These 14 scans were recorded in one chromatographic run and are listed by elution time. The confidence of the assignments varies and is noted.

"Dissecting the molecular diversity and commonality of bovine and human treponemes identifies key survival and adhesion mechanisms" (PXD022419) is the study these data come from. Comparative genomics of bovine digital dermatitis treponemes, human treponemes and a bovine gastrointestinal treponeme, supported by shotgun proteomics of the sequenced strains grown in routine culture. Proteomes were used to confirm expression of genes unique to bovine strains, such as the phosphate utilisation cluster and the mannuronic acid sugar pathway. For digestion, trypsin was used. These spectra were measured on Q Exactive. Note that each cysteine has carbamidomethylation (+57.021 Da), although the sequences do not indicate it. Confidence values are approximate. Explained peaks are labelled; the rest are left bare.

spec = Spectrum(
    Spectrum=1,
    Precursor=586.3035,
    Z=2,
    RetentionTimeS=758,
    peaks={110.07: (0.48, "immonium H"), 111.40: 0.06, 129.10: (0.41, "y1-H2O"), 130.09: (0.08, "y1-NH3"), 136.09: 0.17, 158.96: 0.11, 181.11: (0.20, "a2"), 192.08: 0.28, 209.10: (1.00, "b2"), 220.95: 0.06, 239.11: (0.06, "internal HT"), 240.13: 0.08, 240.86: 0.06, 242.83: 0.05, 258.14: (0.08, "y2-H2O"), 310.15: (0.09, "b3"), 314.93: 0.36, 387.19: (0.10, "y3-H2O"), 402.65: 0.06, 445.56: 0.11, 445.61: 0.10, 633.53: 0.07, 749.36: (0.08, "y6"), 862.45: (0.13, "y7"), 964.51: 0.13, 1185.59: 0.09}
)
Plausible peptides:
1) AHTLSEKEEK: probable
Precursor mass error: +3.7 ppm; Source protein: Oligopeptidase F (HMPREF9195_00828, A0AA87NN43)

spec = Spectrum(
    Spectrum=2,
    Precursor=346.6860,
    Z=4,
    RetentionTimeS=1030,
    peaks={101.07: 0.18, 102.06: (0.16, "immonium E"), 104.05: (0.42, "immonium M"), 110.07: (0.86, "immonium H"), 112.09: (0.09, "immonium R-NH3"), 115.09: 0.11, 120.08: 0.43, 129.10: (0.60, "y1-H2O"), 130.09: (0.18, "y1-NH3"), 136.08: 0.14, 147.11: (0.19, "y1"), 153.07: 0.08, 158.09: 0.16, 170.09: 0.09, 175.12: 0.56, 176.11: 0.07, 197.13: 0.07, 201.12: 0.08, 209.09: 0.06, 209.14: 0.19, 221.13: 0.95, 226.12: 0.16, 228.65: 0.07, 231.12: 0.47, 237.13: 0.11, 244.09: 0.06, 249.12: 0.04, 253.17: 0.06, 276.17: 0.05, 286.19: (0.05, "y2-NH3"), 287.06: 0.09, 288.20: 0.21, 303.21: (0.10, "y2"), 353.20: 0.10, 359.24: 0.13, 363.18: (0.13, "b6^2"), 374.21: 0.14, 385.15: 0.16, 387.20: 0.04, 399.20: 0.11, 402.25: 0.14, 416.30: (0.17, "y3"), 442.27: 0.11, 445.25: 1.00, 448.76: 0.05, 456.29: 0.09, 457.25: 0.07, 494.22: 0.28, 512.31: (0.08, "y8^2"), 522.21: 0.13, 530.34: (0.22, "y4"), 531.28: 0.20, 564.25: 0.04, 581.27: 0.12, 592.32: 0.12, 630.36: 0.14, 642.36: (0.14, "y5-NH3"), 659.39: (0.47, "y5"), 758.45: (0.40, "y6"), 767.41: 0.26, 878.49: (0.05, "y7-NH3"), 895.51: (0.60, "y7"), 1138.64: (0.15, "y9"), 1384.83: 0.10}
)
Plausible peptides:
1) NMDKHVENLRK: confident
Precursor mass error: +4.3 ppm; Source protein: Formate--tetrahydrofolate ligase (fhs, A0AA87TF99)

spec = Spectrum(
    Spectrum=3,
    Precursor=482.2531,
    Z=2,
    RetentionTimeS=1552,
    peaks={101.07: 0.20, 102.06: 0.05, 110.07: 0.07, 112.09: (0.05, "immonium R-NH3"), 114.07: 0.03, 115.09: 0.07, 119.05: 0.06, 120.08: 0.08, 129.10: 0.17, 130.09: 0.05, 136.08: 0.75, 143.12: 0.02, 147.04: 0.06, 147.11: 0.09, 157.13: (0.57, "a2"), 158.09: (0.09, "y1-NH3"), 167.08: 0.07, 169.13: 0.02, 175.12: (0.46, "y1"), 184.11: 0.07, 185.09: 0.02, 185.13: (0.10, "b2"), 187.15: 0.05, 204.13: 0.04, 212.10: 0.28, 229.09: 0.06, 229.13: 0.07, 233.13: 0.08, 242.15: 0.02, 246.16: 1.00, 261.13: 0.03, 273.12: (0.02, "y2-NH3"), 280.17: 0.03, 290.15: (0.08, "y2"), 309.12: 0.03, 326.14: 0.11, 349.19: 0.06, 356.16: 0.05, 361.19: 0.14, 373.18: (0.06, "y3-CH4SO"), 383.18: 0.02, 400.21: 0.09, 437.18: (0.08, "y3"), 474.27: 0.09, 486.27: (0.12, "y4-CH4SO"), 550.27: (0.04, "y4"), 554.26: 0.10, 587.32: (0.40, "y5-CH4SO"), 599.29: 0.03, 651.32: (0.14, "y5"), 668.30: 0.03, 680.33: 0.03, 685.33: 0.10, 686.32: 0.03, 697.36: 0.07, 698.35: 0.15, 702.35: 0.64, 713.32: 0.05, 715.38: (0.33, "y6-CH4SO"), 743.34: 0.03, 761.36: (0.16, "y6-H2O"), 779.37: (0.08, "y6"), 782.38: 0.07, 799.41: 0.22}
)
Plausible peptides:
1) ALQTLM[Oxidation]DR: confident
Precursor mass error: +6.4 ppm; Source protein: Tyrosine--tRNA ligase (tyrS, A0AA87NVM3)
Likely interfering peptide: YPNNLDAR (2+), giving y2 at 246.16, b2 at 261.13, y3 at 361.19, y4 at 474.27, y6 at 702.35, y7 at 799.41

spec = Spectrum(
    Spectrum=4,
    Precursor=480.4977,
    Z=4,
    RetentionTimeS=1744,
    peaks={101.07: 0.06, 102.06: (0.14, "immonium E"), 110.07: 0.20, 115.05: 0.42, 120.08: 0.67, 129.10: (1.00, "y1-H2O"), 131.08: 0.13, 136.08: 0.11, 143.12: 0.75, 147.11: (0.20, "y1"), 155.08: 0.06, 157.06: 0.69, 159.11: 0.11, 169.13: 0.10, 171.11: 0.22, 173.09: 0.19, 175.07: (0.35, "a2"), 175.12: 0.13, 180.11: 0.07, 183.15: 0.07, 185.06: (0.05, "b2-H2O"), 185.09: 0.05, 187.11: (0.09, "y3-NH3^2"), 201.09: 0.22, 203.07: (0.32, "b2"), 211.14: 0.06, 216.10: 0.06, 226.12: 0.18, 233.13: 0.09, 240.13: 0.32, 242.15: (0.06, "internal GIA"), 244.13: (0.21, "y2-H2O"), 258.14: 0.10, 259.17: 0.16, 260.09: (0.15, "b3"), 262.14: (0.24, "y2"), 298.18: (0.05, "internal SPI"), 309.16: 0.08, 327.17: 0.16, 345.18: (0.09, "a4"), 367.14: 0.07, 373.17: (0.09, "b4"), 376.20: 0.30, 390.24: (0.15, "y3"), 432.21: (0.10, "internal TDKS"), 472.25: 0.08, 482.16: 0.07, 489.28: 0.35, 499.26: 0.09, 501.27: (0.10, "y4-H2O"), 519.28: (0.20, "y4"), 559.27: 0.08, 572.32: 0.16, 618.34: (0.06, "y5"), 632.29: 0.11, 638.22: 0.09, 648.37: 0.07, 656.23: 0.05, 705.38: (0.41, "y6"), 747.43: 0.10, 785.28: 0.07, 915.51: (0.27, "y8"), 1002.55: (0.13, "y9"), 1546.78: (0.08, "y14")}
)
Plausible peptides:
1) SDGIAETDKSPISVEKDK: confident
Precursor mass error: +4.5 ppm; Source protein: BIG2 domain-containing protein (HMPREF9195_01118, A0AA87TEW6)
Likely interfering peptide: DNHDSSFM[Oxidation]LSNR (3+), giving y1 at 175.12, b3 at 367.14, y3 at 376.20, b4 at 482.16, y4 at 489.28, b6 at 656.23

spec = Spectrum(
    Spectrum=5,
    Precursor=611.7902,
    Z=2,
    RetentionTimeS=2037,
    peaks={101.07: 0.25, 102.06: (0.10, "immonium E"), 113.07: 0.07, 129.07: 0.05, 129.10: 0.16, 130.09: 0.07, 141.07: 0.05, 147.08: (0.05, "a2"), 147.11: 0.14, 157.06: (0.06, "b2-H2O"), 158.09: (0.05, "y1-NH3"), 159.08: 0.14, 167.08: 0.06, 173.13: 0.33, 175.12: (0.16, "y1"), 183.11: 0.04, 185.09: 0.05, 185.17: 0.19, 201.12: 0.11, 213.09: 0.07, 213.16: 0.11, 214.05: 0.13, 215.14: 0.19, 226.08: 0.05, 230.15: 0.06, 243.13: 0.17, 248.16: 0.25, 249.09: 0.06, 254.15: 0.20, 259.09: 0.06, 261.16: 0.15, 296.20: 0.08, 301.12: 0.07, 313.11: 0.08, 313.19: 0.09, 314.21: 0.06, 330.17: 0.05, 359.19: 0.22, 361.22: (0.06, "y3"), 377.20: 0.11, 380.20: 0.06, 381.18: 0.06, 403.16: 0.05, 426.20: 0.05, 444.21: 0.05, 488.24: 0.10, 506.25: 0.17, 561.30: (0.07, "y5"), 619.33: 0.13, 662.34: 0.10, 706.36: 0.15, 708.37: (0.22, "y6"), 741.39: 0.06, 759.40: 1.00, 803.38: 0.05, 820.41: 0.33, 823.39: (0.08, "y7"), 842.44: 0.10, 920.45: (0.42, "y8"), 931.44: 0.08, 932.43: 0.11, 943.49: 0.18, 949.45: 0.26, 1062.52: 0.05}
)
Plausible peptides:
1) SSQPDFAESVR: probable
Precursor mass error: +2.7 ppm; Source protein: 6-bladed beta-propeller (HMPREF9195_01693, A0AA87TE89)

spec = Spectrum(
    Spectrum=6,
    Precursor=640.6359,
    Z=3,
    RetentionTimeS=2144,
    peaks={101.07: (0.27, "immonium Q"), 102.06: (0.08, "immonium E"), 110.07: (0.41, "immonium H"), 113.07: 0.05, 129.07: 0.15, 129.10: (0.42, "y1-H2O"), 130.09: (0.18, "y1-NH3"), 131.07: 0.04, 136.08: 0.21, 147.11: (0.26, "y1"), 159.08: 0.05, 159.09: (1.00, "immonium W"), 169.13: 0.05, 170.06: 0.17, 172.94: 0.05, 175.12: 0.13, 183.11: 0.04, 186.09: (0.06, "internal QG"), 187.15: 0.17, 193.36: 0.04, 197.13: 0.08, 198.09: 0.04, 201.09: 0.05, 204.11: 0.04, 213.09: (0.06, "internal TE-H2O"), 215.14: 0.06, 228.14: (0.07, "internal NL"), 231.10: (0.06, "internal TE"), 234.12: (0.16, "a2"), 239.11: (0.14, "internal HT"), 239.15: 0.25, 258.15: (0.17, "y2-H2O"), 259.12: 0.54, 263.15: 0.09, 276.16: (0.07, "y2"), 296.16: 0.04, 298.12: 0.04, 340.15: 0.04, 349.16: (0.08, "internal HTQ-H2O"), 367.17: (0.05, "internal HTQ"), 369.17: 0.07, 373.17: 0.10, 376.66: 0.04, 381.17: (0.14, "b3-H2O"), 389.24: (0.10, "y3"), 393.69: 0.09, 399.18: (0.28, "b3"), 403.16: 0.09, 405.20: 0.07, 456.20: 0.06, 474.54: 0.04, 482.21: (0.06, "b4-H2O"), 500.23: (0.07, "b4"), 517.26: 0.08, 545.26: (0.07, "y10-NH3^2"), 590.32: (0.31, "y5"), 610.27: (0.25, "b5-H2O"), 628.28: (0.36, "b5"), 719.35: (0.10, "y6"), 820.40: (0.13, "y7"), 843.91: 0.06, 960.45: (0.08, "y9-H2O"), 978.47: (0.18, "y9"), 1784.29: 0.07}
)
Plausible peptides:
1) NFHTQWQGTTESNLEK: confident
Precursor mass error: +2.6 ppm; Source protein: Uncharacterized AAA domain-containing protein ycf46 (HMPREF9195_01322, A0AA87NQT6)

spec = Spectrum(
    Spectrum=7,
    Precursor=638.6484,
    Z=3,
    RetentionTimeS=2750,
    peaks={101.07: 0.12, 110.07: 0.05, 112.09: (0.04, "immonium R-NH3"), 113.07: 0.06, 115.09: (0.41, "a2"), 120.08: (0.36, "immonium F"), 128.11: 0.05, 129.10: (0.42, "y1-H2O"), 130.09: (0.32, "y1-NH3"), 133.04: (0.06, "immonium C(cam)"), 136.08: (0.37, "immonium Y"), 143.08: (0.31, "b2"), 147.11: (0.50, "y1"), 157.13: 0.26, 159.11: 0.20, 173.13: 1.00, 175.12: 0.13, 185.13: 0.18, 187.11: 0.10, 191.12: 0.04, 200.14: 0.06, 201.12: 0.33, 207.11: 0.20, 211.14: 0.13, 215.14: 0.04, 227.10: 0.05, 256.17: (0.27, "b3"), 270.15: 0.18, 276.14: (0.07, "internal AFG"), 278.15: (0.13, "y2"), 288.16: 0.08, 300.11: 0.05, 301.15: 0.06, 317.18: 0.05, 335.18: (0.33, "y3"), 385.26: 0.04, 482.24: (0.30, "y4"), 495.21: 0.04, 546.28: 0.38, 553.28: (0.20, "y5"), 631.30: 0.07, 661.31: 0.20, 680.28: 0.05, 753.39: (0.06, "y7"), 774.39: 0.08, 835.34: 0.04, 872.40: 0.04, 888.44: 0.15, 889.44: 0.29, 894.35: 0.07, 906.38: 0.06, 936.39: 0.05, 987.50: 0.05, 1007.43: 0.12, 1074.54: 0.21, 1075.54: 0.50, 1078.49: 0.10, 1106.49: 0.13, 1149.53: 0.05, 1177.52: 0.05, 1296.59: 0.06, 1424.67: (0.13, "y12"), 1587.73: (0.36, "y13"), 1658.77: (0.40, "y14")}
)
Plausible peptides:
1) AALAYCREPETVAFGMK: confident
Precursor mass error: +3.0 ppm; Source protein: AAA+ ATPase domain-containing protein (HMPREF9195_02261, A0AA87NSS3)
Likely interfering peptide: TVSVNIDGQWR (2+), giving y1 at 175.12, b2 at 201.12, b3 at 288.16, y4 at 546.28, y5 at 661.31, y6 at 774.39, y7 at 888.44, y8 at 987.50, y9 at 1074.54

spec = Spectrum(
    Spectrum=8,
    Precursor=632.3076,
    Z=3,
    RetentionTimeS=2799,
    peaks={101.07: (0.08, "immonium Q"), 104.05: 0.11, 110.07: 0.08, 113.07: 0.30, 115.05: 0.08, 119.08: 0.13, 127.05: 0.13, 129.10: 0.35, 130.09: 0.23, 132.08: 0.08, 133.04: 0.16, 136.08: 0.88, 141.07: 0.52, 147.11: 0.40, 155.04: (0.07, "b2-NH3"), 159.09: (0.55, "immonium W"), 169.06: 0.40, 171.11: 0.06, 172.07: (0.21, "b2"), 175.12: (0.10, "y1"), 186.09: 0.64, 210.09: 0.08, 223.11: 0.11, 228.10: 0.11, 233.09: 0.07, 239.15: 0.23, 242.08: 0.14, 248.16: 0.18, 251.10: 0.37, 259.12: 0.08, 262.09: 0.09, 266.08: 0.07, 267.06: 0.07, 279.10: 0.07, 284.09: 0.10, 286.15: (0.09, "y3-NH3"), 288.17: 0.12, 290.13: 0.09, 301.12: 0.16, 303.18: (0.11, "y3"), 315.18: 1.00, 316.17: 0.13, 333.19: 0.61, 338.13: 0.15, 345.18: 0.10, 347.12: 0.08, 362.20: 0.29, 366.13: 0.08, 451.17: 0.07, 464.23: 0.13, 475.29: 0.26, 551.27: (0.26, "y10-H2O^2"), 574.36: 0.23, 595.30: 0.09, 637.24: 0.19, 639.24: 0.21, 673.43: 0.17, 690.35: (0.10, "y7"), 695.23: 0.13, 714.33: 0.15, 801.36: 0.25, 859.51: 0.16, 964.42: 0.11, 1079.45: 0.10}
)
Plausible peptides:
1) GNVFASSIQWDGKSDAGR: possible

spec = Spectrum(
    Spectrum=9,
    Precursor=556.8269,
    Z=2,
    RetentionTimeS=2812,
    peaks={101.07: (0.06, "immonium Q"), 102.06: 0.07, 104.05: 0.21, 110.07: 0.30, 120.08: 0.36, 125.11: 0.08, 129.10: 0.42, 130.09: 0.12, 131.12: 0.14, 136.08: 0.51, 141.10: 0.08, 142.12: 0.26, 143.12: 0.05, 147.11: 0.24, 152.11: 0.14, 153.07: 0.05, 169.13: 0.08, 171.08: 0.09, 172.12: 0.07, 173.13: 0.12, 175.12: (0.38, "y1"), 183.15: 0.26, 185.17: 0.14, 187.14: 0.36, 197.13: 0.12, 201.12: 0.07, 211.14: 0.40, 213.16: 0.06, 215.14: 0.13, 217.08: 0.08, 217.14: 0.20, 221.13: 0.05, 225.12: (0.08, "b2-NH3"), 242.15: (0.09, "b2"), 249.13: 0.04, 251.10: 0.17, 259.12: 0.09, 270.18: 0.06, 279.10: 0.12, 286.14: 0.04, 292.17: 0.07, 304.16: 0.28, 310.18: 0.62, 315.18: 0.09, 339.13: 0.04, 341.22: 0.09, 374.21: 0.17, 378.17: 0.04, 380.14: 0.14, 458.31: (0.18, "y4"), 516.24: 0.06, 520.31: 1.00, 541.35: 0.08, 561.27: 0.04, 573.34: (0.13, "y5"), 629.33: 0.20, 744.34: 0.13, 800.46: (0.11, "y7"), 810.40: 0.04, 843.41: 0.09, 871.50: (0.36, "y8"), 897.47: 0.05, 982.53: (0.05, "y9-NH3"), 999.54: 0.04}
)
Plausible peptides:
1) IQANIDAVLR: probable
Precursor mass error: +3.9 ppm; Source protein: Tetratricopeptide repeat protein (HMPREF9195_00379, A0AA87TFL0)

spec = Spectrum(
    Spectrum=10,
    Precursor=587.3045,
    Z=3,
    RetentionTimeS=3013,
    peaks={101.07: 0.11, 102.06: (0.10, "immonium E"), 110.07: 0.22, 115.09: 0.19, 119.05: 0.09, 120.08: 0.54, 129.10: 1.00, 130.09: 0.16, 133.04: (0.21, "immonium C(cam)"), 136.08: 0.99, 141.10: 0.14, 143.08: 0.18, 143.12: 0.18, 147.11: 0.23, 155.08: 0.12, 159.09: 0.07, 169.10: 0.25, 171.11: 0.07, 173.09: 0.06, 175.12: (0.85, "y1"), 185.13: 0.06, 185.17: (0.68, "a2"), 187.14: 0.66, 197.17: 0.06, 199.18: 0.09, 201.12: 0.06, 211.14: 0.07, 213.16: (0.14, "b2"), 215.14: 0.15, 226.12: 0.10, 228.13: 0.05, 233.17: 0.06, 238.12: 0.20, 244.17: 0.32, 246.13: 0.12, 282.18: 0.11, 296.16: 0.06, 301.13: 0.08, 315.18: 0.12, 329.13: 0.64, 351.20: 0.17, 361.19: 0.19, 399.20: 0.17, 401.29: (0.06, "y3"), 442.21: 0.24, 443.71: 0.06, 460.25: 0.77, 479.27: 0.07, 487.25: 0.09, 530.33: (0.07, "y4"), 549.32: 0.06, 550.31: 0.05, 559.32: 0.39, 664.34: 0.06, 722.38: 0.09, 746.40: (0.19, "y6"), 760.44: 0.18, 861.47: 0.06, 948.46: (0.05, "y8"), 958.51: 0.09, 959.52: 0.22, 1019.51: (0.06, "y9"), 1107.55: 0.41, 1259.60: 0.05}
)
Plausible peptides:
1) IVCTIGPASDSEEILR: probable
Precursor mass error: +5.4 ppm; Source protein: Pyruvate kinase (HMPREF9195_00293, A0AA87NN21)

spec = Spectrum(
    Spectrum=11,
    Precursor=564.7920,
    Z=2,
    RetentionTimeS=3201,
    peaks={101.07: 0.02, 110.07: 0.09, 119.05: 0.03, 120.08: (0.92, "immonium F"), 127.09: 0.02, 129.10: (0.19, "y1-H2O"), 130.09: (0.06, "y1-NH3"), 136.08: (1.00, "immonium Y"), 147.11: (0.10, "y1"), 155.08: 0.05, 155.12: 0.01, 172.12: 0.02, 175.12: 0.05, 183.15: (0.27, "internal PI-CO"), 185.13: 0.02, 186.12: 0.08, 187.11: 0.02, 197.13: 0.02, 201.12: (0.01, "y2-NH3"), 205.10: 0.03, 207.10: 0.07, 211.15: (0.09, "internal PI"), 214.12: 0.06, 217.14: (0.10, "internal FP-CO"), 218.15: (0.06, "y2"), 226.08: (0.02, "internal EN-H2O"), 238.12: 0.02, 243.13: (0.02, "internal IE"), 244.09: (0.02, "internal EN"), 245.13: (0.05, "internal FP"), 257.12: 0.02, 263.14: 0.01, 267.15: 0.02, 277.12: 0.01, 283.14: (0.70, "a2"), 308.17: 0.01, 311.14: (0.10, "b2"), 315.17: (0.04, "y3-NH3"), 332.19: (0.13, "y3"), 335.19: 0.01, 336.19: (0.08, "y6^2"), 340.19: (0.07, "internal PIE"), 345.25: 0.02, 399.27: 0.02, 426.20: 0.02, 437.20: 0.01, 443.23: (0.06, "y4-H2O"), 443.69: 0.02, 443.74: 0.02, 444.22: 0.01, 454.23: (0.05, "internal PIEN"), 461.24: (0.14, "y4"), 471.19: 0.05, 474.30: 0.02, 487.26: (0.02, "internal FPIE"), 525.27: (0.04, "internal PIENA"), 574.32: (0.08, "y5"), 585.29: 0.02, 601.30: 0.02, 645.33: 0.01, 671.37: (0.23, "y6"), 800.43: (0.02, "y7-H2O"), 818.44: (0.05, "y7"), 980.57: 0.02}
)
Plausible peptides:
1) YFFPIENAK: confident
Precursor mass error: +3.8 ppm; Source protein: Uncharacterized protein (HMPREF9195_02108, A0AA87NQF4)

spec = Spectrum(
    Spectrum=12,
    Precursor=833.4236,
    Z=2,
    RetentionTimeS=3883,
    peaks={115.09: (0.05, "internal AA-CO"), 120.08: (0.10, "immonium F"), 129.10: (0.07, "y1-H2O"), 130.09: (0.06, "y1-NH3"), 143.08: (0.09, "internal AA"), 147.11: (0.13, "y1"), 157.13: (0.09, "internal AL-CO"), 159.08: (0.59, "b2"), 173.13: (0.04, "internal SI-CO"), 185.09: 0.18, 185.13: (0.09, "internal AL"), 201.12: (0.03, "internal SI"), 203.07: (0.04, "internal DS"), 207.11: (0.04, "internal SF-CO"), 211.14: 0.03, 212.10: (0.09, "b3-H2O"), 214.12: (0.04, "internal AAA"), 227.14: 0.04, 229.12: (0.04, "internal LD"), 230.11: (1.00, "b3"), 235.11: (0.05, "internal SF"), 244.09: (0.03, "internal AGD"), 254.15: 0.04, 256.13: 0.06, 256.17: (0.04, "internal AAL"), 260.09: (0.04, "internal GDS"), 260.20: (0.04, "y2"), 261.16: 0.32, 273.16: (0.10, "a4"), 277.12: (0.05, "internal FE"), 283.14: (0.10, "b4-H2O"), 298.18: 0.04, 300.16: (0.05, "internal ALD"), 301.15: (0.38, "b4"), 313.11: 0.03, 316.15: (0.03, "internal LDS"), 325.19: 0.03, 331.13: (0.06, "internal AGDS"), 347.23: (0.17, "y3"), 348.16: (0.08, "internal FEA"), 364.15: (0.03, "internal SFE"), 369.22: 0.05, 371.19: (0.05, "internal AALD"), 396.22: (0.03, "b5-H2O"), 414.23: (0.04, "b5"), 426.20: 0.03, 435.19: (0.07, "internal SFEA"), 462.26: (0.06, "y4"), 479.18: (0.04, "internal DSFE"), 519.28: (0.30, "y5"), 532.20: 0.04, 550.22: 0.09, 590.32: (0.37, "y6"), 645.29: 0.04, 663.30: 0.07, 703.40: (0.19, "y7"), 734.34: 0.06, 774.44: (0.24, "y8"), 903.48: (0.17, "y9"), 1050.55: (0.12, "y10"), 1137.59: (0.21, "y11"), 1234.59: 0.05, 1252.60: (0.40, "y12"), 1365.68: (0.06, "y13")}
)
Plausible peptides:
1) SAAALDSFEALAGDSIK: confident
Precursor mass error: +4.1 ppm; Source protein: Molybdate ABC transporter, periplasmic molybdate-binding protein (HMPREF9195_00632, A0AA87TFT7)

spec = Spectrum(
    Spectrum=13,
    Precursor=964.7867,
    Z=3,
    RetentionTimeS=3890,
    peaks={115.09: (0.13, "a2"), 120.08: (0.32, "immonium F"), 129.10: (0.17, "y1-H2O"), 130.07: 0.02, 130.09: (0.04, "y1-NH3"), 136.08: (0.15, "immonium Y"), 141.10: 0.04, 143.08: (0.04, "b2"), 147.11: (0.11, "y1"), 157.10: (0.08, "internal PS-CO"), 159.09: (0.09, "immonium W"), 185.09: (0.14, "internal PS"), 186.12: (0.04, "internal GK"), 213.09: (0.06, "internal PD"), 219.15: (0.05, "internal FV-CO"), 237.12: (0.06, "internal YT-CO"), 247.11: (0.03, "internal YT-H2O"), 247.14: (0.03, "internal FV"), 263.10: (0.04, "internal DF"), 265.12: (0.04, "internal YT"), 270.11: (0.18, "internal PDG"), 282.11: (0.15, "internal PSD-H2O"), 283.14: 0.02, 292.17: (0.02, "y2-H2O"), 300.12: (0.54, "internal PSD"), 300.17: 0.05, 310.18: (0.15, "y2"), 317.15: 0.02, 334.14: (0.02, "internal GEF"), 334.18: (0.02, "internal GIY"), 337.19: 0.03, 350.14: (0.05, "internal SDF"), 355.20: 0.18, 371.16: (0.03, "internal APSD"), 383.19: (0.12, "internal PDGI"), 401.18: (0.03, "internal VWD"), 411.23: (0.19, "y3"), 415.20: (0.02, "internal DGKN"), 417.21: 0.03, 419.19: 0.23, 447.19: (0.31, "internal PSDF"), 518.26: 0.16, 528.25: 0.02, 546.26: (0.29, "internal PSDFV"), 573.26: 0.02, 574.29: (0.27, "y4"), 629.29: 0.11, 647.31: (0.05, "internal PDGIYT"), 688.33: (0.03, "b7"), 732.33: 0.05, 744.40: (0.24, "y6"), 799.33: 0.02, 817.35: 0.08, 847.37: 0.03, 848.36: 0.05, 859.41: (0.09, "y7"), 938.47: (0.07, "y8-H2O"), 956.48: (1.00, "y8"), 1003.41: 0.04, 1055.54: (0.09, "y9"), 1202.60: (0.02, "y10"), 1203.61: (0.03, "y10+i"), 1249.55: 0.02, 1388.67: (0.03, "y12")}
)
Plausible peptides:
1) AAPSDFVWDGKNDTGEFVPDGIYTYK: probable
Precursor mass error: +3.2 ppm; Source protein: OmpA-like domain-containing protein (HMPREF9195_00885, A0AA87NSX2)

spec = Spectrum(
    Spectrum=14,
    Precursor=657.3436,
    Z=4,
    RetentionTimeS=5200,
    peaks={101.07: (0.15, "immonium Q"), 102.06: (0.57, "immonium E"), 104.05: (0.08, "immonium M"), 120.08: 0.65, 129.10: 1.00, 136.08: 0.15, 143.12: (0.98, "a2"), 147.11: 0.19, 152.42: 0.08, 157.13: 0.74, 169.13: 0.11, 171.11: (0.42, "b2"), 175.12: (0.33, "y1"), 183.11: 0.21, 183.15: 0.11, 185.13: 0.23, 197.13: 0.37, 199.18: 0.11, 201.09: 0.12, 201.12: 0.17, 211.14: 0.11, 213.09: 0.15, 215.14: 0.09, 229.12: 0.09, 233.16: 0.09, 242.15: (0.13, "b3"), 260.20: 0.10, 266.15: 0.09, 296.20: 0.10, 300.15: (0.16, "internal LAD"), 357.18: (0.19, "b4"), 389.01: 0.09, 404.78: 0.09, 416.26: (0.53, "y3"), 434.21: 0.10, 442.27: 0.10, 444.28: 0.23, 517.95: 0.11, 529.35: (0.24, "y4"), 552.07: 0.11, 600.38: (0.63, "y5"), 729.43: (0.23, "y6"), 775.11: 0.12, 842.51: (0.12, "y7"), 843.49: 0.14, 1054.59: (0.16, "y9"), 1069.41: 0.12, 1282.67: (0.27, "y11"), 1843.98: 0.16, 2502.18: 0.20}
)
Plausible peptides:
1) GLADLAEGVQMMKPMPDLEALLQR: probable
Precursor mass error: +4.7 ppm; Source protein: Fructose-bisphosphate aldolase class 1 (fda, A0AA87NQC8)